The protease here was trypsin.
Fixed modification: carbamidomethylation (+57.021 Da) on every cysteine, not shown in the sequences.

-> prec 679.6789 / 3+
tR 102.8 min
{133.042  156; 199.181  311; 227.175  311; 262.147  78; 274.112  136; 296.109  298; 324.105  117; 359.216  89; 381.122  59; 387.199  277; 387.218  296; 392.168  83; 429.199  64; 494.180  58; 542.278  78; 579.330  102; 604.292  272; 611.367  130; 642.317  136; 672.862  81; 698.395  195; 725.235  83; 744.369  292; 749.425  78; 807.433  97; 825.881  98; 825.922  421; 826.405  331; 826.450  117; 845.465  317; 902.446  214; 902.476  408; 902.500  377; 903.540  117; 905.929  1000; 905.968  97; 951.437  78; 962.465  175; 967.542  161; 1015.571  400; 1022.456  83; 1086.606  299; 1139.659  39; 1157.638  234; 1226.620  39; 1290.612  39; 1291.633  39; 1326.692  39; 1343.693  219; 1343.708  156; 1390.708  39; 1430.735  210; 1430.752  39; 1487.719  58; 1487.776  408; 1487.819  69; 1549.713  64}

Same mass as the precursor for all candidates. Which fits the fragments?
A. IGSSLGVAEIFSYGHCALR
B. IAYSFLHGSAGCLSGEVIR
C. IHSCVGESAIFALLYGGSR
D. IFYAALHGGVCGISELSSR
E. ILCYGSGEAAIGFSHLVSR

E, ILCYGSGEAAIGFSHLVSR. Matched b and y ions by option: 1 for A, 2 for B, 2 for C, 2 for D and 20 for E.

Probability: 99%
Fragment assignments:
133.042 immonium C(cam)
199.181 a2
227.175 b2
262.147 y2
359.216 a3
381.122 internal-CYG
387.199 b3
579.330 y11++
604.292 y17+++
611.367 y5
698.395 y6
744.369 y15++
825.922 y16++
845.465 y7
902.476 y8
905.929 y17++
951.437 b9
962.465 y18++
1015.571 y9
1022.456 b10
1086.606 y10
1157.638 y11
1326.692 y13-NH3
1343.708 y13
1430.735 y14
1487.776 y15